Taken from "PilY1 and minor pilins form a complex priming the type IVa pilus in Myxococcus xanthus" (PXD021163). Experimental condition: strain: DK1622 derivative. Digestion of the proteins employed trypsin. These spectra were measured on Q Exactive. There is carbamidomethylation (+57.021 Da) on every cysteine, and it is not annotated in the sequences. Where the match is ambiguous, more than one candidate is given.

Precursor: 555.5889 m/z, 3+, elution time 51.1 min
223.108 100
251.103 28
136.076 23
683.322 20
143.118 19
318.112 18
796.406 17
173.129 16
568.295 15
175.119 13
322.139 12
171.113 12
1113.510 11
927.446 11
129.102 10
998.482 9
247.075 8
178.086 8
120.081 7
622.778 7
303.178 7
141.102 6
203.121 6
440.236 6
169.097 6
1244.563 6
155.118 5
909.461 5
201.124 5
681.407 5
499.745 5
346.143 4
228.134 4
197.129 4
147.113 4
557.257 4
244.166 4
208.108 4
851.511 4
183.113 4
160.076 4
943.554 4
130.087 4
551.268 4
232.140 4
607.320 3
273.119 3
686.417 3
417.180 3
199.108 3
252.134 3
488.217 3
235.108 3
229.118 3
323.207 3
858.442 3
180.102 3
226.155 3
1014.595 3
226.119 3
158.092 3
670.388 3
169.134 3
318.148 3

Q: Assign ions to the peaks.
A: 223.108 a(2) | 251.103 b(2) | 136.076 immonium Y | 683.322 y(5) | 143.118 internal AV-CO | 318.112 internal MDA | 796.406 y(6) | 568.295 y(4) | 175.119 y(1) | 322.139 b(3) | 171.113 internal AV | 1113.510 y(9) | 927.446 y(7) | 998.482 y(8) | 247.075 internal MD | 622.778 y(10)^2 | 303.178 y(2) | 440.236 y(3) | 201.124 internal ID-CO | 499.745 y(8)^2 | 346.143 internal VMD | 557.257 y(9)^2 | 551.268 y(4)-NH3 | 417.180 internal AVMD | 488.217 internal MIDQ | 235.108 internal YA | 229.118 internal ID | 158.092 y(1)-NH3

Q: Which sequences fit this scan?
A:
1) SYAVMDAMIDQHQR	99%

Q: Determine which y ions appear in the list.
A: y1, y2, y3, y4, y5, y6, y7, y8, y9 and y10.

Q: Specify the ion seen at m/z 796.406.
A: The peak at m/z 796.406 comes from y(6), that is, the last 6 residues (IDQHQR), charge 1+.

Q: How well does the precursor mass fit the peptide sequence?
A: A theoretical m/z of 555.5888 puts the error at +0.1 ppm.